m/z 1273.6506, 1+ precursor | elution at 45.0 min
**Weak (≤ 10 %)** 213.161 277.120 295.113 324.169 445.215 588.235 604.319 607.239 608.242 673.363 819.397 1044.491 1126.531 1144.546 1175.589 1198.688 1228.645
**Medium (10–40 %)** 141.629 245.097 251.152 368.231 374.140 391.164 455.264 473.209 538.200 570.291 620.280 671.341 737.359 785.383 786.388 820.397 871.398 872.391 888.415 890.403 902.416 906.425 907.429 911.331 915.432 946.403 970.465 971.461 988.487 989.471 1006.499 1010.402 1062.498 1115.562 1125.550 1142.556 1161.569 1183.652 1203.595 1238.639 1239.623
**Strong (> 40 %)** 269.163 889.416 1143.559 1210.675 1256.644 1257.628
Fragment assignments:
m/z 269.163: y2 +HL
m/z 368.231: y3 +V
m/z 455.264: y4 +S
m/z 570.291: y5 +D
m/z 671.341: y6 +T
m/z 785.383: y7 +N
m/z 213.161: b2 +VL
m/z 819.397: b7
m/z 906.425: b8 +S
m/z 1142.556: b10 +VH
m/z 251.152: y2-H2O
m/z 888.415: b8-H2O
Suggested sequence: VLFENTDSVHL (0.99)
Modified residues: none
Measured neutral mass: 1272.643 Da
Order taken from the database: V1-L2, F3-E4

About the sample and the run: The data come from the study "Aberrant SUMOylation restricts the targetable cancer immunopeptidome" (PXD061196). The sample material stems from Homo sapiens. The study asks how aberrant SUMOylation shapes the HLA class-I immunopeptidome of lymphoma and other cancer cells. A panel of lymphoma cell lines was profiled by HLA-I ligandomics, and selected lines were treated with the SUMOylation inhibitor subasumstat (TAK-981), IFN-gamma or both. This deposit holds a single HLA class-I ligand run from one untreated panel cell line. Conditions of this sample: strain: Karpas-1106P; material: cells (cell line); health: primary mediastinal large B-cell lymphoma; extract: HLA class-I bound peptides (W6/32 immunopurification). No protease step here; the peptides were measured undigested. These are HCD spectra acquired on Q Exactive.